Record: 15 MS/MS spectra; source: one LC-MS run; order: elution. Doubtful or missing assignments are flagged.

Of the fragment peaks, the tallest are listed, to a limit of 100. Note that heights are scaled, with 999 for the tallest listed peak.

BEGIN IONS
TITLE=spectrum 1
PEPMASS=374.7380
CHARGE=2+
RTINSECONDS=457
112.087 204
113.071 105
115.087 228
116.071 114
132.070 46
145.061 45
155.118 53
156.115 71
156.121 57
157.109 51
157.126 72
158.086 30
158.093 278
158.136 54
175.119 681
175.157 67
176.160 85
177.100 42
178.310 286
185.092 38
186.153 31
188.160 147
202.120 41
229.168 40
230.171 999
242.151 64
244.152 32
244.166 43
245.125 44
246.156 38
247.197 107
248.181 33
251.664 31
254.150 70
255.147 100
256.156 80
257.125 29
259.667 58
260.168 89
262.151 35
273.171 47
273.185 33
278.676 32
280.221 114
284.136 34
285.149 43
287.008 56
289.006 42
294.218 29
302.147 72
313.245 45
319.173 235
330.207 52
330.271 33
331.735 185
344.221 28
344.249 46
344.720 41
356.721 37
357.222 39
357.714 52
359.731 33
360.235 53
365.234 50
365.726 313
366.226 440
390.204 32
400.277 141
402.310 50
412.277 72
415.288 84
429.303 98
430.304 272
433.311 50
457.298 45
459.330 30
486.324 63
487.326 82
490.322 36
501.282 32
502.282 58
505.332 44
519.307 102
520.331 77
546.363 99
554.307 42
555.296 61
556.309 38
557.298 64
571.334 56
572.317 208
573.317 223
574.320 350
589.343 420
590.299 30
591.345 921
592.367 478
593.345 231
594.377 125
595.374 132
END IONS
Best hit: none found

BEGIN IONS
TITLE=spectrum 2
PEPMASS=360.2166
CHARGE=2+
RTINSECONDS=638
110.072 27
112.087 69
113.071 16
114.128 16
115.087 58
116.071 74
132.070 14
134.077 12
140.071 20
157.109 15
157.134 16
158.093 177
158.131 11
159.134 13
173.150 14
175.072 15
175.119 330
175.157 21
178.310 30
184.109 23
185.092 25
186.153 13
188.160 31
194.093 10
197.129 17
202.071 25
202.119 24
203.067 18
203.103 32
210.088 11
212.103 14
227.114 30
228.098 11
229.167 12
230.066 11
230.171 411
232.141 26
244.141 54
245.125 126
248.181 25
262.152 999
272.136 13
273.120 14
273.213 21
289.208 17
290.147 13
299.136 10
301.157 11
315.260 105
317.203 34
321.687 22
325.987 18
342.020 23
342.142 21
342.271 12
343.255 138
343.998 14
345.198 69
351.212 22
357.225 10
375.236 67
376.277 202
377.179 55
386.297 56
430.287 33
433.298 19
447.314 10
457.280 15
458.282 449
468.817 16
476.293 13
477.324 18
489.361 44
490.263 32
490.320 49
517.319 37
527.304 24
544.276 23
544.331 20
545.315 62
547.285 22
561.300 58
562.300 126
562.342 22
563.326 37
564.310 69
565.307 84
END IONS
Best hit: no confident match

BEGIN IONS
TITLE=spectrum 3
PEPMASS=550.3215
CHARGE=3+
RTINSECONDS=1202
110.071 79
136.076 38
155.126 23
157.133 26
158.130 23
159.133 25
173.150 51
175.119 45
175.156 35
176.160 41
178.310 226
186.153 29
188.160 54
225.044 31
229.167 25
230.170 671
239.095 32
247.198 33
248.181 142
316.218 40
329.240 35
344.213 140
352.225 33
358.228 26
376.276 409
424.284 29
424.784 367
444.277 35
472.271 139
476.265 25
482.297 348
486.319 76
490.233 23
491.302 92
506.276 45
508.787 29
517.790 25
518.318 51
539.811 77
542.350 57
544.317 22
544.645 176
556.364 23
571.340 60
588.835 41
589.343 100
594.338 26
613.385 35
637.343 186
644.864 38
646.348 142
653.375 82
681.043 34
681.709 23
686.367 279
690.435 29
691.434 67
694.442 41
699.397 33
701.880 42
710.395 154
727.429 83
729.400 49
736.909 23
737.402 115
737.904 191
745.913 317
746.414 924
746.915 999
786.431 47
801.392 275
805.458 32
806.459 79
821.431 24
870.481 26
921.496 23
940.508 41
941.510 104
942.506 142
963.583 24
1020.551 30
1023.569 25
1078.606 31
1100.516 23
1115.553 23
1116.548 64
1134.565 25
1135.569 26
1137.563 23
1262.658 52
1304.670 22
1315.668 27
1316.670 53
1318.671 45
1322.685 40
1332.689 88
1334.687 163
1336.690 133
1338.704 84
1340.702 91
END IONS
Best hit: no peptide assigned

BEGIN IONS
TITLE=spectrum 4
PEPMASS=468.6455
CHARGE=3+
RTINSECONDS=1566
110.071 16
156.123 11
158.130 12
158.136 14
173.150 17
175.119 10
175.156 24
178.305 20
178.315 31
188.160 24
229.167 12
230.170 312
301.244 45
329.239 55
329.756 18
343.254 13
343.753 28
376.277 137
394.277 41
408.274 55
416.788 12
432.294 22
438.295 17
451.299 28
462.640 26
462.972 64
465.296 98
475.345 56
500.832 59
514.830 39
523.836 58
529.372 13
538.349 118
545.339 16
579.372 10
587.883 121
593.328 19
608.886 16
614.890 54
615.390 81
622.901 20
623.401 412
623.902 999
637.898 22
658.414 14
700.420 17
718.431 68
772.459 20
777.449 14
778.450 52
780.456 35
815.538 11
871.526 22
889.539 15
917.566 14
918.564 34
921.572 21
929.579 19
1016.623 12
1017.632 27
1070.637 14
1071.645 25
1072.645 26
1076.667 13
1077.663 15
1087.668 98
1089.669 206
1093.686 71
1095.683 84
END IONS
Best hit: no reliable match

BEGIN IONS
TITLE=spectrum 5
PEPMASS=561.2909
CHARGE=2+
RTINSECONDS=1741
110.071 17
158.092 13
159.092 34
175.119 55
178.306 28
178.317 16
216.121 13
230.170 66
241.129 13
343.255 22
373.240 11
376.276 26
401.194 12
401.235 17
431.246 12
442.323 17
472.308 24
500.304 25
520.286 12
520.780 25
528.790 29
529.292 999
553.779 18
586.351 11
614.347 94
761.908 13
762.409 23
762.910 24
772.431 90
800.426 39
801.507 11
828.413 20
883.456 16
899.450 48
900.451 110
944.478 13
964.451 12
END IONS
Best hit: [TMT6plex]-GNVNWM[Oxidation]R, probability 75%; alternatively something unlisted, probability 25%
Marked peaks: 158.092: y1-NH3, 159.092: immonium W, 175.119: y1, 230.170: whole tag, 373.240: a2, 401.235: b2, 472.308: a3, 500.304: b3, 529.292: precursor-CH4SO^2, 586.351: a4, 614.347: b4, 772.431: a5, 800.426: b5

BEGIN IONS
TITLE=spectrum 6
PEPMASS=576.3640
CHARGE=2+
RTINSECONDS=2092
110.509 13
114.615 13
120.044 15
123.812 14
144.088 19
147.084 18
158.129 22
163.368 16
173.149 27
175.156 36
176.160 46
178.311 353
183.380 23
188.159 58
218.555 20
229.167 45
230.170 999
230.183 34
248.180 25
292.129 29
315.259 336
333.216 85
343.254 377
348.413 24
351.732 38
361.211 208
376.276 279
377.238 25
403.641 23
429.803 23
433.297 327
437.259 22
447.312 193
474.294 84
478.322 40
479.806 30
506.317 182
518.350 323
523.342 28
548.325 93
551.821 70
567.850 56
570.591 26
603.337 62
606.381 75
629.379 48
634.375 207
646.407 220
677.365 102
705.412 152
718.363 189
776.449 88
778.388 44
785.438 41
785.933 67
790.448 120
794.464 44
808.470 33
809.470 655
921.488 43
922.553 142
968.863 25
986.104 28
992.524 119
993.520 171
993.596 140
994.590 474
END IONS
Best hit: not identified

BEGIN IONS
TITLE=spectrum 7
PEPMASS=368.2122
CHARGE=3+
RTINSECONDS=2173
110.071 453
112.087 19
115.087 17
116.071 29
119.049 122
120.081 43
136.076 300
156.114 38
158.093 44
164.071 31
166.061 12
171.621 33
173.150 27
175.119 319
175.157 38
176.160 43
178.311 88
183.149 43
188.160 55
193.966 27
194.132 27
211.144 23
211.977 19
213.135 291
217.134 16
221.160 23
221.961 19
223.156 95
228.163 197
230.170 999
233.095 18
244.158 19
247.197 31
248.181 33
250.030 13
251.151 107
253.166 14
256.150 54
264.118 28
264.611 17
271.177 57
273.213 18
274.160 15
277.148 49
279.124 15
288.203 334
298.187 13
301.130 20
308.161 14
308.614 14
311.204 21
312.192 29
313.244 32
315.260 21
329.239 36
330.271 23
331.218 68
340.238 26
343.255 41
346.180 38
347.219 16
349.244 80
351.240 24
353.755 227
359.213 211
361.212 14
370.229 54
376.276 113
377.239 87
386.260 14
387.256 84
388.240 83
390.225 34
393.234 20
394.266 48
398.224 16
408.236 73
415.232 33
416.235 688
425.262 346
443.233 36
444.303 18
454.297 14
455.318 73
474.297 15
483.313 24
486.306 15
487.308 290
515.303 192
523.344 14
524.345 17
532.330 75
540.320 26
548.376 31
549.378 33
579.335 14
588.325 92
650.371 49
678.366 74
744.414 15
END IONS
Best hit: none found

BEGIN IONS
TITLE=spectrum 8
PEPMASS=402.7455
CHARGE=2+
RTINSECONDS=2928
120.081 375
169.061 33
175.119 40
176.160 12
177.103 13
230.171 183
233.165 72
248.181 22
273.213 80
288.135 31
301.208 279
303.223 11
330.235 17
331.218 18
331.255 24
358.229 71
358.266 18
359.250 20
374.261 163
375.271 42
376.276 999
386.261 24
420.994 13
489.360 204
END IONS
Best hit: no reliable match

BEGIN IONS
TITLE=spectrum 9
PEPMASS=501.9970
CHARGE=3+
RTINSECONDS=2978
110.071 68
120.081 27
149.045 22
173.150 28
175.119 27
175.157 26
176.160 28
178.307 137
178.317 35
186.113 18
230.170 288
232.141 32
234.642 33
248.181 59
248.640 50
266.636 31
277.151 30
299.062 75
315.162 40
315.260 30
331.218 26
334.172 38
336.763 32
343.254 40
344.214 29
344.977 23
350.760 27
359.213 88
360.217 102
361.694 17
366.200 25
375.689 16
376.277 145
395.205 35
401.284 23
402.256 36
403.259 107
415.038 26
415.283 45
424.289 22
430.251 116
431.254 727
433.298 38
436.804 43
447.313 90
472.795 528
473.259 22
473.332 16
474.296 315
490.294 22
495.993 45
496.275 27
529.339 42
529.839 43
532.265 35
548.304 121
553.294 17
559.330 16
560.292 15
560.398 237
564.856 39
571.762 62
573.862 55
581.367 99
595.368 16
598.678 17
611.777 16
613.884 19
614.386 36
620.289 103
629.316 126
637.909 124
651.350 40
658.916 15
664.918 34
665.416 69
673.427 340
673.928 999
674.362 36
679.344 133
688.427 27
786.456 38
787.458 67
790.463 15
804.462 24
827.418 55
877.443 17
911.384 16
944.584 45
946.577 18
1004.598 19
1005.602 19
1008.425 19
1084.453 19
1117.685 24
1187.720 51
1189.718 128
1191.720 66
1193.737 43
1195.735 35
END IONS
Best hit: [TMT6plex]-LK[TMT6plex]EDLAK[TMT6plex], probability 85%; alternatively something unlisted, probability 15%
Calculated mass: 1502.9641 Da
Mass error: +3.4 ppm
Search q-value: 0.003
Marked peaks: 230.170: whole tag, 315.260: a1, 343.254: b1, 350.760: b2^2, 376.277: y1, 415.283: b3^2, 447.313: y2, 472.795: b4^2, 495.993: precursor-H2O^3, 529.339: b5^2, 529.839: b5^2 isotope, 560.398: y3, 564.856: b6^2, 581.367: y6^2, 786.456: y5-H2O, 804.462: y5, 944.584: b4
Likely also present: [TMT6plex]-NFGMPTPHGYR (3+), giving 175.119: y1, 395.205: y3, 532.265: y4, 548.304: b3, 629.316: y5, 679.344: b4, 827.418: y7, 877.443: b6

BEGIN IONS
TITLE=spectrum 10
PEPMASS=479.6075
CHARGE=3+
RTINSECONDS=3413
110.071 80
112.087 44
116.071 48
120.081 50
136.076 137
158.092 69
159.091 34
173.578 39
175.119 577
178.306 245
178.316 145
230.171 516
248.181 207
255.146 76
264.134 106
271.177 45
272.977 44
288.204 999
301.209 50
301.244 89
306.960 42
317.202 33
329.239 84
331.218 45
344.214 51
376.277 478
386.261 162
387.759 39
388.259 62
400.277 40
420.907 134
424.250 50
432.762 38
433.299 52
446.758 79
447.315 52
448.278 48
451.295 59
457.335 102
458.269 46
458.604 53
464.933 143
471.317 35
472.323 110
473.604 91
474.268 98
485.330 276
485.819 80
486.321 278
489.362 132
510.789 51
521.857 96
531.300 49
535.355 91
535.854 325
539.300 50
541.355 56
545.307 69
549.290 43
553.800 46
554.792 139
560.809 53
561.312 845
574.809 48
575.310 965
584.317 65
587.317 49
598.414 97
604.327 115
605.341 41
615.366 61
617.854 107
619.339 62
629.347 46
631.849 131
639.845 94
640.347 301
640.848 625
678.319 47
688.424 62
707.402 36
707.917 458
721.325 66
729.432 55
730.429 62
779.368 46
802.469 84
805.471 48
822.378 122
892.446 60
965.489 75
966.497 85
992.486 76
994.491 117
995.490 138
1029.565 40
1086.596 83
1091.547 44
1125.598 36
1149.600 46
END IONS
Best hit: unidentified

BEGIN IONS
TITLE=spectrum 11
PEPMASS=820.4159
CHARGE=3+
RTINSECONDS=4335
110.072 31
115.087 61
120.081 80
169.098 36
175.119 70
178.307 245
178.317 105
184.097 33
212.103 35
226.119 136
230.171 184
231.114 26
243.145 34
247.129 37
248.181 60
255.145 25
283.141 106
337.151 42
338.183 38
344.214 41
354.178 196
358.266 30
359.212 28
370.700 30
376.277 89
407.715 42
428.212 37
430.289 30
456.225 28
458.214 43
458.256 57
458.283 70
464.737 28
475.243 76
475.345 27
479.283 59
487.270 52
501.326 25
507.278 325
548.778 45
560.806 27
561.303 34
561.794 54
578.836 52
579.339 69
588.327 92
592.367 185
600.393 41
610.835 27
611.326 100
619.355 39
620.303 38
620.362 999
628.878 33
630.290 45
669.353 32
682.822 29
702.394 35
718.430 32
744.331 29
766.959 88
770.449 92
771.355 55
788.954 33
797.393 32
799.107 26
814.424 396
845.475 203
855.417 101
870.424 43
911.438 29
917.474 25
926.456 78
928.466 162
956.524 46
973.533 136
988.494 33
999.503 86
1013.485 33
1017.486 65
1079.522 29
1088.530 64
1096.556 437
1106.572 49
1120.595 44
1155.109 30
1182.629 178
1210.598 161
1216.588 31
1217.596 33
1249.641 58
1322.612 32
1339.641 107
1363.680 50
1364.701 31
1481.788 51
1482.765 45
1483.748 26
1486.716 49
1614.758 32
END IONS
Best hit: unknown

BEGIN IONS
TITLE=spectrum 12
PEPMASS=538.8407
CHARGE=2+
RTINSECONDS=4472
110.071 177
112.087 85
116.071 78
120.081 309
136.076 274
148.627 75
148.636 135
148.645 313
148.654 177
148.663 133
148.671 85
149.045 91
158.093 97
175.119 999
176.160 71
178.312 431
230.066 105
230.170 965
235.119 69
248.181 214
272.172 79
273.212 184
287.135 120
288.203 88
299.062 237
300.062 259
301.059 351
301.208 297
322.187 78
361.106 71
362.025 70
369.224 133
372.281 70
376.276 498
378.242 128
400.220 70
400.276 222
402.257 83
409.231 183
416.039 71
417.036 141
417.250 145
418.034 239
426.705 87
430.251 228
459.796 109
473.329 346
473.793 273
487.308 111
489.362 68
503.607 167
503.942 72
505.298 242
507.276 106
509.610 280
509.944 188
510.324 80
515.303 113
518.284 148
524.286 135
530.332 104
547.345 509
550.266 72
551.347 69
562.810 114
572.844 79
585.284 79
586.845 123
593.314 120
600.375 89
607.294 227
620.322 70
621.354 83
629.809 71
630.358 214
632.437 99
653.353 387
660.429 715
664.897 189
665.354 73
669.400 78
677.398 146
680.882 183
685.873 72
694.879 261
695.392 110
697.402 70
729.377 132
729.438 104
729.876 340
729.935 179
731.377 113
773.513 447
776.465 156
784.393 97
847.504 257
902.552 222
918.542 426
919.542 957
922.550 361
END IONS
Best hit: [TMT6plex]-LGFLELR, probability 45%; alternatively something unlisted, probability 55%
Marked peaks: 112.087: immonium R-NH3, 120.081: immonium F, 158.093: y1-NH3, 175.119: y1, 230.170: whole tag, 288.203: y2, 372.281: a2, 400.220: y3-NH3, 400.276: b2, 417.250: y3, 530.332: y4, 547.345: b3, 632.437: a4, 660.429: b4, 677.398: y5, 902.552: b6

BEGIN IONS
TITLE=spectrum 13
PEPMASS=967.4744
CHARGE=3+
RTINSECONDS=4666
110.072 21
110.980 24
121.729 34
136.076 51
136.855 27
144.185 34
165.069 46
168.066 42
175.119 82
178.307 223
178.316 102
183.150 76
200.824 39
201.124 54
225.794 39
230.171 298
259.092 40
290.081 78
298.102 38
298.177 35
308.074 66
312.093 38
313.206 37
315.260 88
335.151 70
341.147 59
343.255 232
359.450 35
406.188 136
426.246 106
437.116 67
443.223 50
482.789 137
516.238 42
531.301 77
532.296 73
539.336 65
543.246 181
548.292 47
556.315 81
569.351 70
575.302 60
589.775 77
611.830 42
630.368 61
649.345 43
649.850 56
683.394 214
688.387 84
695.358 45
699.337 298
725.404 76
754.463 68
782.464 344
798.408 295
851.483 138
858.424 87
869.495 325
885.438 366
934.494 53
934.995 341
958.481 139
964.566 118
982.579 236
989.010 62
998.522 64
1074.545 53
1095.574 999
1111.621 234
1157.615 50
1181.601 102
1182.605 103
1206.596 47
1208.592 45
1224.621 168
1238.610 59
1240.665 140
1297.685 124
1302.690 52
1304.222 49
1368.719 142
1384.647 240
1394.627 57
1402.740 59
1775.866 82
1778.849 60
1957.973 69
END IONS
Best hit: none found
Seems to contain ions of: [TMT6plex]-LPENVSLEEGAM[Oxidation]C[Carbamidomethyl]EPLSVGVHAC[Carbamidomethyl]R (3+), giving 175.119: y1, 335.151: y2, 406.188: y3, 543.246: y4, 569.351: b3, 683.394: b4, 699.337: y6, 782.464: b5, 798.408: y7, 869.495: b6, 885.438: y8, 982.579: b7, 998.522: y9, 1095.574: y10, 1111.621: b8, 1224.621: y11, 1240.665: b9, 1297.685: b10, 1368.719: b11, 1384.647: y12

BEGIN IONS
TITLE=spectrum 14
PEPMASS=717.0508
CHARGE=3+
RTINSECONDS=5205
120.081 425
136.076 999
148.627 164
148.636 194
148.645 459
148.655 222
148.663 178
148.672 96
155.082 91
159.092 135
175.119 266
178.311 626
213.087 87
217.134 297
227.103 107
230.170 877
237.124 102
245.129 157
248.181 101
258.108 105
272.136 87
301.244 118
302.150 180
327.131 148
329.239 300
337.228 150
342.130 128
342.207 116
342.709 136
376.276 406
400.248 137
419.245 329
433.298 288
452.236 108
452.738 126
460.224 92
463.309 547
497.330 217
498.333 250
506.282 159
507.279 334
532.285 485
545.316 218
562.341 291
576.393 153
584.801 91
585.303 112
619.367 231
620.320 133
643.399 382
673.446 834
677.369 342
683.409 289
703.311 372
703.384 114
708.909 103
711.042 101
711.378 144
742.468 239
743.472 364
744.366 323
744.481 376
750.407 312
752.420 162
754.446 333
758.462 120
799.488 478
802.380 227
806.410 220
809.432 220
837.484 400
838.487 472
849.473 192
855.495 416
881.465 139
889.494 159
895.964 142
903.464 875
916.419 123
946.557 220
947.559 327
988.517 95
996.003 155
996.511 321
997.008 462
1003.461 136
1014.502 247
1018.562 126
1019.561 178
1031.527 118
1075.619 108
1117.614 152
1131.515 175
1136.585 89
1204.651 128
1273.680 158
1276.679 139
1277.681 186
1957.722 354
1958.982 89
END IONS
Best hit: [TMT6plex]-VPAWATYVQPEDEGK[TMT6plex] selected as M+1, probability 90%
Calculated mass: 2147.1305 Da
Marked peaks: 136.076: immonium Y, 159.092: immonium W, 230.170: whole tag, 301.244: a1, 329.239: b1, 342.130: internal PED, 376.276: y1, 433.298: y2, 452.236: y6^2, 452.738: y6^2 isotope, 497.330: b3, 545.316: y3-NH3, 562.341: y3, 677.369: y4, 683.409: b4, 711.042: precursor-NH3^3, 711.378: precursor-NH3^3 isotope, 754.446: b5, 806.410: y5, 837.484: b6-H2O, 838.487: b6-H2O isotope, 855.495: b6, 903.464: y6, 1014.502: y7-NH3, 1018.562: b7, 1019.561: b7 isotope, 1031.527: y7
Likely also present: [TMT6plex]-VVSQVGFQESIAPLSK[TMT6plex] (3+), giving 463.309: y2, 576.393: y3, 643.399: b4, 673.446: y4, 742.468: b5, 744.481: y5, 799.488: b6, 946.557: b7

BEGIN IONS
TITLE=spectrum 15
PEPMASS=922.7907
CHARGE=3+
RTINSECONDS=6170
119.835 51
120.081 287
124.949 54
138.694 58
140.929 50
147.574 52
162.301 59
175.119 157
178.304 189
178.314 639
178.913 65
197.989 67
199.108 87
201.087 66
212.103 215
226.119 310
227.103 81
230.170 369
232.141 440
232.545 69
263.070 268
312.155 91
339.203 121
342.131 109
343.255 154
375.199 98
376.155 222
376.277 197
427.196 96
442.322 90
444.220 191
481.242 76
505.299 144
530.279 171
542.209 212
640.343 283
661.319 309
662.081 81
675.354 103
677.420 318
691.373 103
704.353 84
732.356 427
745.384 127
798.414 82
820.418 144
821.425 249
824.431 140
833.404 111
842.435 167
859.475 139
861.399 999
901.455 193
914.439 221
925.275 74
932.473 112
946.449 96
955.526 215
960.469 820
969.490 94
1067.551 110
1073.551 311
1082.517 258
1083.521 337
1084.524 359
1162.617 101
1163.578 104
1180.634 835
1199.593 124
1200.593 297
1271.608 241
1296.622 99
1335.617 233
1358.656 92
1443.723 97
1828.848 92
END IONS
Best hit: no reliable match

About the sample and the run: The sample was prepared from Arabidopsis thaliana. Sample details: strain: Col-4; material: seedlings; genotype: wild type; medium: half-strength Murashige and Skoog, 1% sucrose, agar; fraction: 5. Enzyme: trypsin. These are HCD spectra acquired on Orbitrap Fusion Lumos.